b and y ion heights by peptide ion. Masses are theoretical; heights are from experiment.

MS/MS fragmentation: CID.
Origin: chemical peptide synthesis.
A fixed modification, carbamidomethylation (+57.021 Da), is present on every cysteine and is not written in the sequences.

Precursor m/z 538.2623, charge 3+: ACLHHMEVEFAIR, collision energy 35
```text
175.119|8 "y1"
232.075|10 "b2"
241.613|1 "b4²⁺"
253.658|5 "y4²⁺"
288.203|8 "y2"
310.142|3 "b5²⁺"
318.179|2 "y5²⁺"
345.159|5 "b3"
359.240|27 "y3"
367.713|4 "y6²⁺"
375.662|7 "b6²⁺"
432.235|4 "y7²⁺"
440.184|82 "b7²⁺"
482.218|12 "b4"
489.718|49 "b8²⁺"
497.755|9 "y8²⁺"
506.309|66 "y4"
554.239|48 "b9²⁺"
566.284|34 "y9²⁺"
619.277|19 "b5"
627.773|22 "b10²⁺"
634.814|27 "y10²⁺"
635.351|84 "y5"
663.292|12 "b11²⁺"
691.356|100 "y11²⁺"
719.834|21 "b12²⁺"
734.420|42 "y6"
750.317|6 "b6"
771.371|10 "y12²⁺"
863.462|14 "y7"
879.360|14 "b7"
978.428|7 "b8"
994.503|6 "y8"
1107.471|2 "b9"
1131.562|6 "y9"
```

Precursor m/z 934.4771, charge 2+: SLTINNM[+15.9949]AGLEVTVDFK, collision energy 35
```text
294.181|18 "y2"
302.171|3 "b3"
409.208|41 "y3"
415.255|6 "b4"
475.763|3 "y8²⁺"
504.274|6 "y9²⁺"
508.277|24 "y4"
529.298|9 "b5"
539.793|6 "y10²⁺"
609.324|79 "y5"
613.310|15 "y11²⁺"
643.341|18 "b6"
670.332|12 "y12²⁺"
708.393|62 "y6"
727.353|24 "y13²⁺"
783.895|44 "y14²⁺"
790.376|94 "b7"
834.419|100 "y15²⁺"
837.435|71 "y7"
861.413|38 "b8"
890.961|41 "y16²⁺"
918.435|41 "b9"
950.519|21 "y8"
1007.541|74 "y9"
1031.519|18 "b10"
1078.578|65 "y10"
1160.562|18 "b11"
1225.613|38 "y11"
1259.630|35 "b12"
1339.656|32 "y12"
1360.678|9 "b13"
1453.699|53 "y13"
1459.746|12 "b14"
1566.783|6 "y14"
1574.773|21 "b15"
1721.841|9 "b16"
```

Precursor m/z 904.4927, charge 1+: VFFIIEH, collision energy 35
```text
285.119|12 "y2"
394.213|78 "b3"
398.203|50 "y3"
507.297|94 "b4"
511.287|25 "y4"
620.381|75 "b5"
658.356|52 "y5"
749.423|100 "b6"
805.424|9 "y6"
```